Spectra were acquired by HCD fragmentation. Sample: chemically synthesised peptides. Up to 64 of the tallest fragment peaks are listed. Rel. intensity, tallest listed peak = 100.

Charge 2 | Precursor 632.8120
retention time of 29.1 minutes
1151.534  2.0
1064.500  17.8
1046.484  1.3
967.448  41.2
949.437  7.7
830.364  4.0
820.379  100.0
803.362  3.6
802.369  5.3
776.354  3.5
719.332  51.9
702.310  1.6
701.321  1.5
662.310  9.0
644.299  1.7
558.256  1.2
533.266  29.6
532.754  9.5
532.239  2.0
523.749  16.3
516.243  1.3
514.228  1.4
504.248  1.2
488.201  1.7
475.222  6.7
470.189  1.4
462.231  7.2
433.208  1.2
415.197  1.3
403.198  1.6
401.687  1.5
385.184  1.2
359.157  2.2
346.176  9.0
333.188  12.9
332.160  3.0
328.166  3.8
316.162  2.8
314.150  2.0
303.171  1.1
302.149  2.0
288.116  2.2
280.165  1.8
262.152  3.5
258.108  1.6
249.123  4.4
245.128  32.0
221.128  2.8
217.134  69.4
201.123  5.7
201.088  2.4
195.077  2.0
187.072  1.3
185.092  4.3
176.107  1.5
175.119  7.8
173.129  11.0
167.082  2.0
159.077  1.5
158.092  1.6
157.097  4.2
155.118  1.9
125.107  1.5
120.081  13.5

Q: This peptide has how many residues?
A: 12 amino acid residues.

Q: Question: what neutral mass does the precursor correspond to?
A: It comes to 1263.609 Da, via (m/z − 1.00728) × 2.

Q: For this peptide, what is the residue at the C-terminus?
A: Arginine (R)

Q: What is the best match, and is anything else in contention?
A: LSPFTGEAEASR (0.99)

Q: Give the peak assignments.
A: 175.119 -> y1, 262.152 -> y2, 333.188 -> y3, 462.231 -> y4, 533.266 -> y5, 662.310 -> y6, 719.332 -> y7, 820.379 -> y8, 967.448 -> y9, 1064.500 -> y10, 532.754 -> y10 2+, 1151.534 -> y11, 201.123 -> b2, 158.092 -> y1-NH3, 316.162 -> y3-NH3, 516.243 -> y5-NH3, 644.299 -> y6-H2O, 701.321 -> y7-H2O, 702.310 -> y7-NH3, 802.369 -> y8-H2O, 401.687 -> y8-H2O 2+, 949.437 -> y9-H2O, 475.222 -> y9-H2O 2+, 1046.484 -> y10-H2O, 523.749 -> y10-H2O 2+, 280.165 -> b3-H2O, 173.129 -> a2, 157.097 -> int(SP-CO), 159.077 -> int(TG), 167.082 -> int(SP-H2O), 185.092 -> int(SP), 187.072 -> int(GE), 201.088 -> int(EA), 217.134 -> int(PF-CO), 221.128 -> int(FT-CO), 245.128 -> int(PF), 249.123 -> int(FT), 258.108 -> int(GEA), 288.116 -> int(TGE), 314.150 -> int(SPF-H2O), 328.166 -> int(PFT-H2O), 332.160 -> int(SPF), 346.176 -> int(PFT), 359.157 -> int(TGEA), 403.198 -> int(PFTG), 433.208 -> int(SPFT), 532.239 -> int(PFTGE), 120.081 -> F immonium

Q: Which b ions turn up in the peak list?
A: b2.

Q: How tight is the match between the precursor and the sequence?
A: The theoretical value, m/z 632.8120, yields a relative error of -0.1 ppm.